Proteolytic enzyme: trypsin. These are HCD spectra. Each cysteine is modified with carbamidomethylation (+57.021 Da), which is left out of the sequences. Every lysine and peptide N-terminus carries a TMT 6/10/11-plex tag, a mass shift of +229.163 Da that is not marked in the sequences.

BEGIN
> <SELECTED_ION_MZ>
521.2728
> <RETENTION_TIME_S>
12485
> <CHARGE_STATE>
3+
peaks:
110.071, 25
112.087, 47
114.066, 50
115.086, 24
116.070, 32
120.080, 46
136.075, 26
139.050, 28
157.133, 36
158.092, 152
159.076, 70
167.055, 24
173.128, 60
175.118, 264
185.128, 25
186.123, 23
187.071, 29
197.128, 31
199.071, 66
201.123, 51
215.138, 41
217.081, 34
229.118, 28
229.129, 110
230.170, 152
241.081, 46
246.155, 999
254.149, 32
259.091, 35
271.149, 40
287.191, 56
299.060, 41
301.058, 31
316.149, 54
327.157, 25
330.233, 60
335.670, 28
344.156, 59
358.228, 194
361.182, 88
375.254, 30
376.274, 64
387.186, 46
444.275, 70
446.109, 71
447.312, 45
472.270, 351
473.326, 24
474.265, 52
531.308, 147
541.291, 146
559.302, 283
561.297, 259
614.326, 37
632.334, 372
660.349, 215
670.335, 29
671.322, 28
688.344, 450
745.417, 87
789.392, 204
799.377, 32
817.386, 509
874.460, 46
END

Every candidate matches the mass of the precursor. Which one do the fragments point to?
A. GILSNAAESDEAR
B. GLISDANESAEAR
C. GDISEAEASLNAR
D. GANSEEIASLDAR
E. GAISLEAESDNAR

D, that is, GANSEEIASLDAR. The number of matched b and y ions is 3 for A, 3 for B, 3 for C, 14 for D and 4 for E.

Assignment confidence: 99%
Peaks accounted for: 112.087: imm. R-NH3, 157.133: internal IA-CO, 158.092: y1-NH3, 159.076: internal AS, 173.128: internal SL-CO, 175.118: y1, 185.128: internal IA, 187.071: internal DA, 199.071: internal SE-H2O, 201.123: internal SL, 217.081: internal SE, 229.118: internal LD, 229.129: y2-NH3, 230.170: tag ion, 241.081: internal EE-H2O, 246.155: y2, 259.091: internal EE, 287.191: b1, 316.149: internal SLD, 330.233: a2, 344.156: y3-NH3, 358.228: b2, 361.182: y3, 387.186: internal ASLD, 444.275: a3, 472.270: b3, 474.265: y4, 531.308: a4, 541.291: b4-H2O, 559.302: b4, 561.297: y5, 614.326: y6-H2O, 632.334: y6, 660.349: a5, 670.335: b5-H2O, 671.322: b5-NH3, 688.344: b5, 745.417: y7, 789.392: a6, 799.377: b6-H2O, 817.386: b6, 874.460: y8